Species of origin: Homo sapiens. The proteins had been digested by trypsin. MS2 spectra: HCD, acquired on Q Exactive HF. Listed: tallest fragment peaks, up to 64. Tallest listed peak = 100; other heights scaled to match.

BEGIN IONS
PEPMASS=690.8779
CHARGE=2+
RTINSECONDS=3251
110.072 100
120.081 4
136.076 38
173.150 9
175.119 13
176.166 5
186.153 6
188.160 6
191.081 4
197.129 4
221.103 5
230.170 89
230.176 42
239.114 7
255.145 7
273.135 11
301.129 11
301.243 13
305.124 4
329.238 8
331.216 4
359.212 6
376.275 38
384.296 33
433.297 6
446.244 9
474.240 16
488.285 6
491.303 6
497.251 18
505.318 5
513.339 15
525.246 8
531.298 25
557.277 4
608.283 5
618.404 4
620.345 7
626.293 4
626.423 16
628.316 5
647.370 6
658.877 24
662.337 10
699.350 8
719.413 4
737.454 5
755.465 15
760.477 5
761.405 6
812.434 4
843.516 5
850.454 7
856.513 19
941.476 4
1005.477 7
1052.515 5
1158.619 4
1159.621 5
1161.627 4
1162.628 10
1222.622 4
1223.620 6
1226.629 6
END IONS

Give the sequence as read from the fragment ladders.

In neutral form, the 2+ precursor at m/z 690.8779 has a mass of 1379.741 Da.

y ions: C-terminus first, starting mass water plus a proton (19.018):
y1 376.275: +357.257 = K(+229.16)
y2 491.303: +115.028 = D
y3 620.345: +129.042 = E
y4 719.413: +99.068 = V
y5 850.454: +131.041 = M
y7 1052.515: +202.061 = a gap (could be A + M, or D + S, in either order)
Between the last y ion and the whole peptide (MH+): 328.23 = V with the terminal +229.16

b series, reading in from the N-terminus, initial value a proton (1.007):
b1 329.238: +328.231 = V with the terminal +229.16
b3 531.298: +202.060 = a gap (could be A + M, or D + S, in either order)
b4 662.337: +131.039 = M
b5 761.405: +99.068 = V
b7 1005.477: +244.072 = a gap (could be D + E, or M(+15.99) + P, in either order)
The whole peptide (MH+ - H2O) lies 357.26 above the last b ion, matching K(+229.16)

Combined: [TMT6plex]-V[202.060]MVEDK[TMT6plex]. These steps give only the mass of each gap.

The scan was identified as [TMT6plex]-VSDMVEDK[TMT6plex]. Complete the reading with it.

- SD: calculated 202.059, observed 202.060
Peptide mass: 1379.737 Da (calculated).

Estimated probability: 99%
Fragment assignments:
whole tag: 230.17
a1: 301.24
b1: 329.24
y1: 376.28
y6-H2O²⁺: 474.24
y2: 491.30
b3: 531.30
y3: 620.35
b4: 662.34
y4: 719.41
b5: 761.41
y5: 850.45
b7: 1005.48
y7: 1052.52